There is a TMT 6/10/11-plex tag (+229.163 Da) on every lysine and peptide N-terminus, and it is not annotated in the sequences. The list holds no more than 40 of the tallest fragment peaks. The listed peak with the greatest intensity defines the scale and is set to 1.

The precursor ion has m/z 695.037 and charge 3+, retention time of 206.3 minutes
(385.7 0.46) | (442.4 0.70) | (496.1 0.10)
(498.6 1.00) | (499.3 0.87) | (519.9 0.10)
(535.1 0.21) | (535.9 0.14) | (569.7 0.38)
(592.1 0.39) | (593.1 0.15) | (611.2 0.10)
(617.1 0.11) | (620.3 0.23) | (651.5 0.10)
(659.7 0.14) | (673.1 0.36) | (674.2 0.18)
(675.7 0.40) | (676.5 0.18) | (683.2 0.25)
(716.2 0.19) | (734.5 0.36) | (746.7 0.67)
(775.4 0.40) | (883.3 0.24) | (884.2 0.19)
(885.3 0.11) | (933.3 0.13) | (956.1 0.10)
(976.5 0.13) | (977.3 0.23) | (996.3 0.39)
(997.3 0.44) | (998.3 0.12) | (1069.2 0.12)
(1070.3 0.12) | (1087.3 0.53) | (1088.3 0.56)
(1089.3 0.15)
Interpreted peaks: y6+ (535.1), y7+ (592.1), y12+ (1087.3), b5+ (673.1), b7+ (883.3), b8+ (996.3), b13++ (746.7), b14++ (775.4), b19++ (976.5), y10+ or b18++ (933.3), y7+ isotope (593.1), b5+ isotope (674.2)
Likeliest peptide: MGSPAPLLPGDLLGGGSDSI
Confidence in the match: 90%
Alternative assignments: none found
Mods: only the fixed ones
Calculated mass: 2082.0870 Da
Bond coverage: 6 of 19
Precursor neutral mass: 2082.089 Da
Residues the ladder does not order: M1-A5, P6-L7, P9-L13, G15-S19

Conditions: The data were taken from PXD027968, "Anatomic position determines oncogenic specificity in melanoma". Source organism: Homo sapiens. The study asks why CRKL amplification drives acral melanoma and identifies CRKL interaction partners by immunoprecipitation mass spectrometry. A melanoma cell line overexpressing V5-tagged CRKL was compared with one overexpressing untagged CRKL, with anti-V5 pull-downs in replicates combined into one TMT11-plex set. Sample details: strain: WM3918; material: melanoma cells; genotype: CRKL overexpression; extract: anti-V5 immunoprecipitation; multiplexed groups: V5-tagged CRKL bait (6 replicates) and untagged CRKL control (5 replicates). Proteins were proteolysed with trypsin. Recorded with CID fragmentation (instrument: Orbitrap Fusion Lumos). Fragments were measured at unit resolution, so match them within 0.5 m/z.